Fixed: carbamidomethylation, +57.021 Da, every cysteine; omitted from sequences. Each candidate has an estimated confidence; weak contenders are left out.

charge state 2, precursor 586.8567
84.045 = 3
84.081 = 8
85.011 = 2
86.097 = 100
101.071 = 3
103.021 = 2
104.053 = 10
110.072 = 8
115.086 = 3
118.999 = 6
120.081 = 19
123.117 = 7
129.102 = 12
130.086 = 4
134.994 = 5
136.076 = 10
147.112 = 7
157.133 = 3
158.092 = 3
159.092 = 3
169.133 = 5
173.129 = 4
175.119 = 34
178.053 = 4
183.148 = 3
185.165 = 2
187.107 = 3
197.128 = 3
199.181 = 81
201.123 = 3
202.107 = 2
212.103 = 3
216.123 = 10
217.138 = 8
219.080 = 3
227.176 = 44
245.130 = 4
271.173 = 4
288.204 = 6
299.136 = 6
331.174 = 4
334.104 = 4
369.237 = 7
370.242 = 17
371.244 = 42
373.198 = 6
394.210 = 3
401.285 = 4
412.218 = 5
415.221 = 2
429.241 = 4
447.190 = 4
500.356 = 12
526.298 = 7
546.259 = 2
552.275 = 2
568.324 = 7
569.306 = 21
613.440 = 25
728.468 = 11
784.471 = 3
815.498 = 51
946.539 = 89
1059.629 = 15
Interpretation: ILMSDIVILR
Confidence: confident, 99%
Mods: none
Chemical formula: C53H97N13O14S
Error: -0.9 ppm
Explained intensity: 64%
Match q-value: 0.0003
Taxon: Saccharomyces cerevisiae
Precursor neutral mass: 1171.699 Da
Residues the ladder does not order: none
Fragment ions: immonium L/I (86.097), immonium M (104.053), y1-NH3+ (158.092), y1+ (175.119), a2+ (199.181), int(LM-CO) (217.138), int(MS) (219.080), b2+ (227.176), int(LM) (245.130), y2+ (288.204), int(MSD) (334.104), y3+ (401.285), int(SDIV) (415.221), int(LMSD) (447.190), y4+ (500.356), y5+ (613.440), y6+ (728.468), y7+ (815.498), y8+ (946.539), y9+ (1059.629)

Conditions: The study's record names Chlamydomonas reinhardtii and Saccharomyces cerevisiae. Sample details: material: cell lysate; medium: full medium with 2% glucose; extract: GFP-Trap co-immunoprecipitation, on-bead tryptic digest. Protein digestion was performed with trypsin. MS instrument: Q Exactive HF. Multiply charged fragments may be listed at their singly charged m/z, since the data were charge-deconvoluted.